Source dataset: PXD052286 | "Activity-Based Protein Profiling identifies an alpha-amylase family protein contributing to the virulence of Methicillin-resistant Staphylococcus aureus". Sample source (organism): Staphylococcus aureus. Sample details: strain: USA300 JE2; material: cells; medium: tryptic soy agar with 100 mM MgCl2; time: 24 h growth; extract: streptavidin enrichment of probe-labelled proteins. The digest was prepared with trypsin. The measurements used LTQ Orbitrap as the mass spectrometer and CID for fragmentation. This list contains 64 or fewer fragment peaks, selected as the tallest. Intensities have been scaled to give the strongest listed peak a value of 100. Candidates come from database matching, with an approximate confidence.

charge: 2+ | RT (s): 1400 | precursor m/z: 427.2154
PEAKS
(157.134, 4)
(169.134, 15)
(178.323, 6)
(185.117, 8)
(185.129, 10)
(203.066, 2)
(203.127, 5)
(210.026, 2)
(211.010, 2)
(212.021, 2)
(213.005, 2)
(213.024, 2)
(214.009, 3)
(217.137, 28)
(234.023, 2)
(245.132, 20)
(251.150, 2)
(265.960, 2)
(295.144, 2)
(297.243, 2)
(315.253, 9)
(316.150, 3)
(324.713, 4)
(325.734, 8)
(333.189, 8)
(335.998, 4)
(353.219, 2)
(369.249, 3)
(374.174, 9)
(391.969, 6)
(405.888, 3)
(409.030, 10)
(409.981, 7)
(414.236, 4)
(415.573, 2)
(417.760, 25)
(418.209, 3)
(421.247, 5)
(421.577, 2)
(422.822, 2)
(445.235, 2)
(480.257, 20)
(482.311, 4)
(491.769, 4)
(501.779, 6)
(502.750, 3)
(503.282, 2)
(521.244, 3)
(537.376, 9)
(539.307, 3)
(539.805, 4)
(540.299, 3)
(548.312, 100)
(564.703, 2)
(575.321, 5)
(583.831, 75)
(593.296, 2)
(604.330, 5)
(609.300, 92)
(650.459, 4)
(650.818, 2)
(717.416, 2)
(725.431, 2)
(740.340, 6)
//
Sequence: LMEFGTR
Estimated probability: 90%
Modified residues: none | Chemical formula: C37H60N10O11S | Calculated monoisotopic mass: 852.4164 Da | Error: -0.1 ppm | Backbone bonds with an ion: 4 of 6 | Measured neutral mass: 852.416 Da | Stretches of unproven order: G5-R7
Labelled peaks:
m/z 609.300: y5
m/z 217.137: a2
m/z 245.132: b2
m/z 480.257: y4
m/z 374.174: b3
m/z 333.189: y3
m/z 740.340: y6
m/z 418.209: p-H2O++
m/z 521.244: b4